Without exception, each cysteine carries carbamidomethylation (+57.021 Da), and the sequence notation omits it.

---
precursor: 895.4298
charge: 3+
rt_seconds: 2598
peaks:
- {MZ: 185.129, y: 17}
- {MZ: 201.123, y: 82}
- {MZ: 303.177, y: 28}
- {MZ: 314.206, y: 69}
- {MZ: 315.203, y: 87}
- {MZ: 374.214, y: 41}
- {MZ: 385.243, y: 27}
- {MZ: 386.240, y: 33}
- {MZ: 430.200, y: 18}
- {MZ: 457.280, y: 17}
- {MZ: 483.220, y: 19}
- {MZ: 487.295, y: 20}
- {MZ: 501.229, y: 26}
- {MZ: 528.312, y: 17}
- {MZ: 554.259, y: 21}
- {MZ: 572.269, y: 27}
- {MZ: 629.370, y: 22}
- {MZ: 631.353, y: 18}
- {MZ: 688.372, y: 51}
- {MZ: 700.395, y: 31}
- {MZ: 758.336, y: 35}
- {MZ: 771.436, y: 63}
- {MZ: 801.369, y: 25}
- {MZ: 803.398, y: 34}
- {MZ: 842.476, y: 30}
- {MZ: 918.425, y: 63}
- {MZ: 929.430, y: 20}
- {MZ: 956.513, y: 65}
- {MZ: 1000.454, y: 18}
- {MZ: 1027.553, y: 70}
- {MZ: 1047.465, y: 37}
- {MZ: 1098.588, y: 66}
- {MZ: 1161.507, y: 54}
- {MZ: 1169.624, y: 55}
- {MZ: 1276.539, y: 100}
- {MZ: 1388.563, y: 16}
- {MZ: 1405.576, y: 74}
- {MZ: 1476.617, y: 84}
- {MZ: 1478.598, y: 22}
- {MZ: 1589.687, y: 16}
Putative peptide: AAATDAAQTGAAGDASNAAAANAAATAAAPAK (0.99)
Modified residues: none | Monoisotopic mass: 2683.2798 Da | Matched intensity: 50% | Observed mass: 2683.268 Da | Order not shown by the fragments: A1-D5, Q8-T9, G10-A11, G13-A18, P30-K32
Annotated peaks:
ion	m/z
y2-NH3	201.123
y3	315.203
y4	386.240
b5	430.200
y5	457.280
b6-H2O	483.220
b6	501.229
y6	528.312
b7-H2O	554.259
b7	572.269
y7	629.370
y8	700.395
y9	771.436
b9	801.369
y10	842.476
b11	929.430
y11	956.513
b12	1000.454
y12	1027.553
y13	1098.588
y14	1169.624
Likely co-fragmented peptide: SIIAEDNEDDGGSLAQR [z=2] - y2 303.177, b3 314.206, y3 374.214, b4 385.243, y4 487.295, y6 631.353, y7 688.372, y8 803.398, y9 918.425, y10 1047.465, y11 1161.507, y12 1276.539, y13 1405.576, y14 1476.617

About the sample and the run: Source species: Nasonia vitripennis. The peptides result from digestion with trypsin. Spectra from Q Exactive HF.